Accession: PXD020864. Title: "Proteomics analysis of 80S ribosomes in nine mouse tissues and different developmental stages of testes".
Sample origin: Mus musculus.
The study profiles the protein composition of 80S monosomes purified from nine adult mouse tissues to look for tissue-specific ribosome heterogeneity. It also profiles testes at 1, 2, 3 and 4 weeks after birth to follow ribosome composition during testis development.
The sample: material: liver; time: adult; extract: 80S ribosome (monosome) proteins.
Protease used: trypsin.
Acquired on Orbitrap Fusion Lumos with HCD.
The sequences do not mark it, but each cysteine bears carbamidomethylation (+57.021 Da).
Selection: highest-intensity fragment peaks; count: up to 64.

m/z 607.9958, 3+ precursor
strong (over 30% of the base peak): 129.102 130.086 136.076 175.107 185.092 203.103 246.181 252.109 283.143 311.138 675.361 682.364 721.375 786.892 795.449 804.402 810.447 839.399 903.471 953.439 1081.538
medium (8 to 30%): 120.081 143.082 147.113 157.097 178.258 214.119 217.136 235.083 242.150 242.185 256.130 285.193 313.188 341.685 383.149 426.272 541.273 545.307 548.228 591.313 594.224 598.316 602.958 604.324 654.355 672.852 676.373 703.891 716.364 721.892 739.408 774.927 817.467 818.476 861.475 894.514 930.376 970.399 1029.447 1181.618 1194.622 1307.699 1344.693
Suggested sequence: TTAAAVILKNPSYMDVK
Estimated confidence: 99%
Modified residues: none | Theoretical neutral mass: 1820.9706 Da | Error: -2.8 ppm | Intensity explained: 44% | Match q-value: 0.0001 | Protein: Microsomal triglyceride transfer protein large subunit (Mttp, O08601) | Residues: 541-557 | Organism: Mus musculus | Precursor neutral mass: 1820.966 Da
Assigned peaks:
| m/z | ion |
|---|---|
| 129.102 | y1-H2O+ |
| 130.086 | y1-NH3+ |
| 136.076 | immonium Y |
| 147.113 | y1+ |
| 175.107 | a2+ |
| 185.092 | b2-H2O+ |
| 203.103 | b2+ |
| 214.119 | int. AAA |
| 242.150 | int. AAV |
| 246.181 | y2+ |
| 256.130 | b3-H2O+ |
| 313.188 | int. AAAV |
| 426.272 | b9-H2O++ |
| 541.273 | y9++ |
| 594.224 | int. PSYMD |
| 654.355 | y11++ |
| 703.891 | y12++ |
| 739.408 | y13++ |
| 774.927 | y14++ |
| 810.447 | y15++ |
| 839.399 | y7+ |
| 953.439 | y8+ |
| 1081.538 | y9+ |
| 1194.622 | y10+ |
| 1307.699 | y11+ |
Likely interfering peptide: NHMPYTDAVLHEIQR (3+, m/z 608.63): b2+ 252.109, b3+ 383.149, y4+ 545.307, y5+ 682.364, y6+ 795.449, y7+ 894.514, b8+ 930.376, b9+ 1029.447, y11+ 1344.693